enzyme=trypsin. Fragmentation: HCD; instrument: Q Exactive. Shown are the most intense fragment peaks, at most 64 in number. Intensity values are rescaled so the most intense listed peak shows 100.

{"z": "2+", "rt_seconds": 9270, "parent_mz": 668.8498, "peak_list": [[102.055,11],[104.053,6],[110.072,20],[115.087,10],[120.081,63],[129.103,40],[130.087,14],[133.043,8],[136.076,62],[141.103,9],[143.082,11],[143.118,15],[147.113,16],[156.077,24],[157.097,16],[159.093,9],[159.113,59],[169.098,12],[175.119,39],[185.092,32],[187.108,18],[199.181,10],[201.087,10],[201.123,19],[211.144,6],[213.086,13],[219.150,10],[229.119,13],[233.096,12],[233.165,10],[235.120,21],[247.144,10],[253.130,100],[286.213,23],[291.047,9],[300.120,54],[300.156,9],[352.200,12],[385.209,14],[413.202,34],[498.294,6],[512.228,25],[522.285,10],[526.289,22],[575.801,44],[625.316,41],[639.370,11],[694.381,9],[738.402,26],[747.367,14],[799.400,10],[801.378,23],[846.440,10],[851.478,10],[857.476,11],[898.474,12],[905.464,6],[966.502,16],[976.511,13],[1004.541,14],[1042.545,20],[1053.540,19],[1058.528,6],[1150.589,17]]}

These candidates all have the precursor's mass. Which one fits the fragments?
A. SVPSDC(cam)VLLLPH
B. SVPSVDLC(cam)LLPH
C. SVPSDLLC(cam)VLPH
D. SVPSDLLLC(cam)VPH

Option D. Totals of matched b and y ions: 8 for A, 7 for B, 10 for C and 12 for D.

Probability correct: 99%
Interpreted peaks:
Imm-H 110.072
Imm-C(cam) 133.043
y1 156.077
a2 159.113
b2-H2O 169.098
b2 187.108
y2-H2O 235.120
y2 253.130
int. PSD 300.120
y3 352.200
int. PSDL 413.202
y4 512.228
int. PSDLL 526.289
y10++ 575.801
y5 625.316
int. PSDLLL 639.370
b7-H2O 694.381
y6 738.402
y7 851.478
y8 966.502
y9 1053.540
y10 1150.589